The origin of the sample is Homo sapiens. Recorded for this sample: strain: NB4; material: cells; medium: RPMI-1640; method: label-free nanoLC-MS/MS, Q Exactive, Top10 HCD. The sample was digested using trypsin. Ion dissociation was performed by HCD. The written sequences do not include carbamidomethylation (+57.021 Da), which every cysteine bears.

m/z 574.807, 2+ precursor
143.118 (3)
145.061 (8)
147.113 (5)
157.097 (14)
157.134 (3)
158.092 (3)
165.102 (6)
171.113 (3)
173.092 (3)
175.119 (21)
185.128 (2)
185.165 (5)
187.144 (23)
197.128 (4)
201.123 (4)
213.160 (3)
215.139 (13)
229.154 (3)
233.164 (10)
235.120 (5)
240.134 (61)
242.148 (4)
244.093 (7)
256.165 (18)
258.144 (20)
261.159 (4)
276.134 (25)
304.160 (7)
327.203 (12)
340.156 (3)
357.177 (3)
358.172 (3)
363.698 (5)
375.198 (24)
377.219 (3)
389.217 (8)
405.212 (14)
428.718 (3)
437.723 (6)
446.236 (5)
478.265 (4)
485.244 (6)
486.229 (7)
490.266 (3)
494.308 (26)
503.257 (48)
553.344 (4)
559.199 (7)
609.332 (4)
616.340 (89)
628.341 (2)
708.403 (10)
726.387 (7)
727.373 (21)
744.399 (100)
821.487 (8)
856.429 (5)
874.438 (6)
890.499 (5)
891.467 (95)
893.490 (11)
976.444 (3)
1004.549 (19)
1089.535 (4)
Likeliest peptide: (carb)-TLFQIQAER
Estimated confidence: 99%
Mods: carbamylation on the N-terminus; Calculated mass: 1147.5986 Da; Share of listed intensity explained: 72%; From protein: UDP-N-acetylhexosamine pyrophosphorylase (UAP1, Q16222); Protein's organism: Homo sapiens; Precursor neutral mass: 1147.599 Da
Peak assignments:
145.061	b1
158.092	y1-17
175.119	y1
233.164	LF-28 internal
240.134	b2-18
242.148	QI internal
258.144	b2
261.159	LF internal
276.134	FQ internal
304.160	y2
358.172	y3-17
363.698	y6-18^2
375.198	y3
377.219	a3
389.217	LFQ internal
405.212	b3
437.723	y7-17^2
446.236	y7^2
485.244	y4-18
486.229	y4-17
503.257	y4
616.340	y5
628.341	b5-18
726.387	y6-18
727.373	y6-17
744.399	y6
874.438	y7-17
891.467	y7
1004.549	y8